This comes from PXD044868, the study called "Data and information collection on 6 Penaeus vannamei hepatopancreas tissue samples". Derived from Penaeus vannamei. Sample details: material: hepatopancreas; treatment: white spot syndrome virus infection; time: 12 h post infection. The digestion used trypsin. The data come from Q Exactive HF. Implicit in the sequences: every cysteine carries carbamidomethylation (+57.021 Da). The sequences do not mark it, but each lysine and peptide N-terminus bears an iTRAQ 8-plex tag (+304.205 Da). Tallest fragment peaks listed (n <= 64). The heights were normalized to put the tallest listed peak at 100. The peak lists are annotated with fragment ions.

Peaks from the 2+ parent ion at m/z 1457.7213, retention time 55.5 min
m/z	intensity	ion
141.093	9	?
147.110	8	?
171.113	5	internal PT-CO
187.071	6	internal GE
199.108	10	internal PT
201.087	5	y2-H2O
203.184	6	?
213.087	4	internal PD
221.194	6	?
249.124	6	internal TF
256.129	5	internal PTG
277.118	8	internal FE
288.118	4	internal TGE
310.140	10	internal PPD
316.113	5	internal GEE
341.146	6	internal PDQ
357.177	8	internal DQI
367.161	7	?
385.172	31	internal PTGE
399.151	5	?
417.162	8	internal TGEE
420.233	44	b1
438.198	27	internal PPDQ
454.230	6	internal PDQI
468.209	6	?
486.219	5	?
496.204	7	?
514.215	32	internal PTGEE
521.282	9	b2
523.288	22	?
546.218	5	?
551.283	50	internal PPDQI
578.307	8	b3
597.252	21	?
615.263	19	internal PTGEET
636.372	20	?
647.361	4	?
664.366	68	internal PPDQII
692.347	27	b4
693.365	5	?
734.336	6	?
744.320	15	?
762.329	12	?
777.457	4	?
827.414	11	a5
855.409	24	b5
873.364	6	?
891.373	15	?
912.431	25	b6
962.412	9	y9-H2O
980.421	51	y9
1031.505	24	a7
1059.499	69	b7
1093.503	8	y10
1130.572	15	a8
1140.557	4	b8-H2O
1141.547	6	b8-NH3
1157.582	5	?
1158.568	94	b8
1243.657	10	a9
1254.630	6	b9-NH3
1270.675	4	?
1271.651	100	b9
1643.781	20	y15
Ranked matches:
* DTGNYGFVLPPDQIIPTGEETFEA (0.90)
Mods: only the fixed ones | Molecular formula: C125[13C]7H196N29[15N]O44 | Matched intensity: 81% | Bond coverage: 11 of 23 | Protein: Carboxypeptidase B (C7M84_024973, A0A3R7SYN4) | Protein's organism: Penaeus vannamei